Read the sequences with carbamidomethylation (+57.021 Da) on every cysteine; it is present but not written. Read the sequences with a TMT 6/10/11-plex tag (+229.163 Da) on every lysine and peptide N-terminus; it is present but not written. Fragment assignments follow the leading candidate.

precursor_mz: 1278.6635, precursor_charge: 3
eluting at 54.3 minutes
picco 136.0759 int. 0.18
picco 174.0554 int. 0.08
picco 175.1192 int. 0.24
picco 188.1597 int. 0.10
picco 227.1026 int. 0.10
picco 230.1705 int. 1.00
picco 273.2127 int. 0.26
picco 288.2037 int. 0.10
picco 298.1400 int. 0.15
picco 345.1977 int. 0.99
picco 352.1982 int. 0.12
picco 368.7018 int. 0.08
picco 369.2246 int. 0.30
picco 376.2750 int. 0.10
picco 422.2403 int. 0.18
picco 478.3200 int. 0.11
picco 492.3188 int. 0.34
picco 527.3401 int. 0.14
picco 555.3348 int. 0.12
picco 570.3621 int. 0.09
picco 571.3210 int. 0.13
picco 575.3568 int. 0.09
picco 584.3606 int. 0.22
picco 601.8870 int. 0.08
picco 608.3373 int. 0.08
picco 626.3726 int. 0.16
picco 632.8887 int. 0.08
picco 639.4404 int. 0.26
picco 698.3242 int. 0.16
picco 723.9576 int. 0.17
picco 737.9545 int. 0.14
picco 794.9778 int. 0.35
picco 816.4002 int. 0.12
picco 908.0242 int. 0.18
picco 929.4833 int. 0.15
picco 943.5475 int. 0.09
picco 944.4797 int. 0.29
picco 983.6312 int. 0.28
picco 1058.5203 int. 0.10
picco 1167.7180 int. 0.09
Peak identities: 175.1192 y1 +R, 369.2246 y3 +PP, 816.4002 y6 +TW[Dioxidation]Q, 929.4833 y7 +L, 1058.5203 y8 +E, 345.1977 b1 +D, 555.3348 b3 +PI, 626.3726 b4 +A, 983.6312 b5 +K, 492.3188 b5++, 1167.7180 b7 +PS, 584.3606 b7++, 632.8887 b8++ +P, 737.9545 b10++ +PI, 794.9778 b11++ +N, 908.0242 b13++ +PE, 943.5475 b14++ +A, 352.1982 y3-NH3, 698.3242 y5-NH3, 575.3568 b7-H2O++, 527.3401 a3, 227.1026 PE internal, 298.1400 PEA internal, 422.2403 PPIN internal, 639.4404 PIAK internal, 230.1705 intact tag
Best hit: DPIAKPSPPINPEAIDTTCNSVELTW[Dioxidation]QPPR, probability 85%; other, probability 15%
PTMs: dioxidation on W26
Chemical formula: C163[13C]8H271N41[15N]2O54S
Calculated monoisotopic mass: 3832.9711 Da
Explained intensity: 77%
Bonds covered: 15 of 29
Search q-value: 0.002
Source protein: Titin (Ttn, A2ASS6)
Position in protein: 18897-18926
Protein's organism: Mus musculus
Neutral mass: 3832.969 Da

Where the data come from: Source organism: Mus musculus. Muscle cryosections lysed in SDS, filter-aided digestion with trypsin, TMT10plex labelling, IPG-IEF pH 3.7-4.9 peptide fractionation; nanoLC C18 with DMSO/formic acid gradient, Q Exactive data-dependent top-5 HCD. Sample details: strain: C57BL/6 background; material: tibialis anterior muscle; health: mixed: healthy and Duchenne muscular dystrophy models; time: 16 weeks of age; multiplexed genotypes: wild type, mdx, mdx52 (3 mice each); fraction: IEF fraction 31. The protease used was trypsin. Mass spectrometer: Q Exactive. Fragmentation method: HCD.